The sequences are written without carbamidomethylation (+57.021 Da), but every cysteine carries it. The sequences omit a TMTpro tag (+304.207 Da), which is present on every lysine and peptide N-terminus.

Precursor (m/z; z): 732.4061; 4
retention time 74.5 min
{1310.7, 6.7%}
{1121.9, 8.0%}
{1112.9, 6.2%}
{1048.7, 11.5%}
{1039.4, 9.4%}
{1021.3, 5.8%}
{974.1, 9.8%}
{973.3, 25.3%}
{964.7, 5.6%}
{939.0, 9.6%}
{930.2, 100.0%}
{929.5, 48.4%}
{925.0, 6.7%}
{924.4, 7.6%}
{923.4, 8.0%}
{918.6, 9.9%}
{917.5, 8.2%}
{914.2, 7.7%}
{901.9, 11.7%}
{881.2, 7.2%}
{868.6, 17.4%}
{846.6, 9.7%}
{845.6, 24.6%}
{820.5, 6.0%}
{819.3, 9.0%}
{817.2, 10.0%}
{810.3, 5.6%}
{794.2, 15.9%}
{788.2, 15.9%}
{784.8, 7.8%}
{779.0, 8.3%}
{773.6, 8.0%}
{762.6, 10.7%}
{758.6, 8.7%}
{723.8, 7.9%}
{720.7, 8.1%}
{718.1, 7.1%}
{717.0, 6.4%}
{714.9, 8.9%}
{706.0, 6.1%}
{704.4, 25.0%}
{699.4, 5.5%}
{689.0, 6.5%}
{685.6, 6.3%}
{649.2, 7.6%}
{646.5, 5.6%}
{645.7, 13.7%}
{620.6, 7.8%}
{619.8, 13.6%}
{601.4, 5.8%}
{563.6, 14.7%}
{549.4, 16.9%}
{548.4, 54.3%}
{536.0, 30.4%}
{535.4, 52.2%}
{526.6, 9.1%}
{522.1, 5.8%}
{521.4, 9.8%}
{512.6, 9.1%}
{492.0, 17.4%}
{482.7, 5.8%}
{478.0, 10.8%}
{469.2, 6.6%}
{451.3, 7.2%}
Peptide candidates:
1. IILNSHSPAGSAAISQQDFHPK | 99%
Modifications: only the fixed ones; Error: -0.2 ppm; Matched intensity: 38%; Backbone bonds with an ion: 11 of 21; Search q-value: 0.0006; Source protein: Ubiquitin carboxyl-terminal hydrolase 24 (USP24, Q9UPU5); Location: 1606-1627; Precursor neutral mass: 2925.595 Da
Peaks accounted for: 548.4 = y2, 535.4 = b7^2, 929.5 = y15^2, 973.3 = y16^2, 845.6 = y13^2 or b5, 492.0 = b6^2, 549.4 = y2 13C, 762.6 = b13^2, 817.2 = y12^2, 819.3 = b14^2, 758.6 = b4, 917.5 = b16-18^2, 1121.9 = b19^2, 773.6 = y11^2, 649.2 = y16^3, 881.2 = y14^2, 451.3 = y1, 685.6 = y3

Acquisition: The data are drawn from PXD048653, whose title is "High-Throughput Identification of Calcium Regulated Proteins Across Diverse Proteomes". The analysed material came from Homo sapiens. Enzyme: trypsin. The peptide ions were fragmented by CID; the mass spectrometer was Orbitrap Eclipse. Expect fragment mass errors of up to 0.5 m/z.